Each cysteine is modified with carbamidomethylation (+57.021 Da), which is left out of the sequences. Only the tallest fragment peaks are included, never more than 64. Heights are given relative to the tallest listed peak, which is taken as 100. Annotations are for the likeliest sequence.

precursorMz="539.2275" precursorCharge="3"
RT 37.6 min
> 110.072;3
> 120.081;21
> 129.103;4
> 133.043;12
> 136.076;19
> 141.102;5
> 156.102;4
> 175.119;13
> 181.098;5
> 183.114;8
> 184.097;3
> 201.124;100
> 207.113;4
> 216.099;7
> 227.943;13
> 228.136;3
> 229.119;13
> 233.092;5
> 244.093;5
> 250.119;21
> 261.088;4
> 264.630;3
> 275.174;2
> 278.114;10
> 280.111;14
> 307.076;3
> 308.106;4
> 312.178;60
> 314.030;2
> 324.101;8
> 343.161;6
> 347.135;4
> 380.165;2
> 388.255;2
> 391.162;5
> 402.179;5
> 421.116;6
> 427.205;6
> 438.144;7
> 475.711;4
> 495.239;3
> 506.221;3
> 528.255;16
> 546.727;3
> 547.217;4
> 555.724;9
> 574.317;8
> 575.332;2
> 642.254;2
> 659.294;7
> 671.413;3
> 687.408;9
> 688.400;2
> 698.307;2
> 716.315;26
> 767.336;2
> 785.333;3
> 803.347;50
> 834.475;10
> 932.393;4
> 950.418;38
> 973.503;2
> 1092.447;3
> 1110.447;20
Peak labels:
mz,ion
110.072,imm(H)
120.081,imm(F)
133.043,imm(C(cam))
136.076,imm(Y)
175.119,y1
201.124,a2
228.136,int. LN
229.119,b2
250.119,int. NY-CO
264.630,y4^2
278.114,int. NY
280.111,int. CF-CO
308.106,int. CF
312.178,y2
324.101,int. YC
343.161,b3
402.179,y7^2
427.205,y3
438.144,int. NYC
475.711,y8^2
506.221,b4
528.255,y4
546.727,y9-H2O^2
547.217,y9-NH3^2
555.724,y9^2
659.294,y5
698.307,y6-H2O
716.315,y6
785.333,y7-H2O
803.347,y7
950.418,y8
1110.447,y9
Peptide matches: {"DLNYCFSGMTDHR": "99%"}
Modifications: only the fixed ones
Molecular formula: C67H98N20O23S2
Theoretical neutral mass: 1614.6555 Da
Intensity explained: 78%
Order not fixed by the main ion series: D1-L2

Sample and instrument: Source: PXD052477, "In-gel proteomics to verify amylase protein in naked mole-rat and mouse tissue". Organisms in this study: Mus musculus and Heterocephalus glaber. The sample: extract: in-gel tryptic digest. Proteins were proteolysed with trypsin. Instrument: Orbitrap Exploris 480; fragmentation: HCD.